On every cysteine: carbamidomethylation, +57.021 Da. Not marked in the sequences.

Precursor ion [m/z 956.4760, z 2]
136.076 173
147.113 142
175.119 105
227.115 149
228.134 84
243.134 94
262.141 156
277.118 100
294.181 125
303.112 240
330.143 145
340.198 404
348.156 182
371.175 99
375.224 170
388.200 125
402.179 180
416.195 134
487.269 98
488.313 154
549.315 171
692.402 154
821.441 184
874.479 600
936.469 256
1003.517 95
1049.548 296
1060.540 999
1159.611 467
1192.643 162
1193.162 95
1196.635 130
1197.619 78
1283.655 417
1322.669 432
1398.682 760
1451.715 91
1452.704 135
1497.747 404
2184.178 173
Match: EFALEYVGEPIDNLFR [confident]
Mods: none
Mass error: -2.1 ppm
Backbone bonds with an ion: 10 of 15
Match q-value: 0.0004
Precursor neutral mass: 1910.937 Da
Residues whose order the peaks leave open: E1-F2, P10-D12, N13-F15
Annotation:
136.076  immonium Y
175.119  y1
277.118  b2
330.143  b3-H2O
348.156  b3
549.315  y4
874.479  y7
1003.517  y8
1060.540  y9
1159.611  y10
1322.669  y11
1451.715  y12

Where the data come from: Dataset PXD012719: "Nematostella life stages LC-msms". The sample was obtained from Nematostella vectensis. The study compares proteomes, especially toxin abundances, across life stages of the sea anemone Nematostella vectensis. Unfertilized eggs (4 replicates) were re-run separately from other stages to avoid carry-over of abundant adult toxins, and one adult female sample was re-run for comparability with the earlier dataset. Digested with trypsin. Measurements were performed with Q Exactive as the instrument. Charge deconvolution was applied to those fragments whose charge was readable.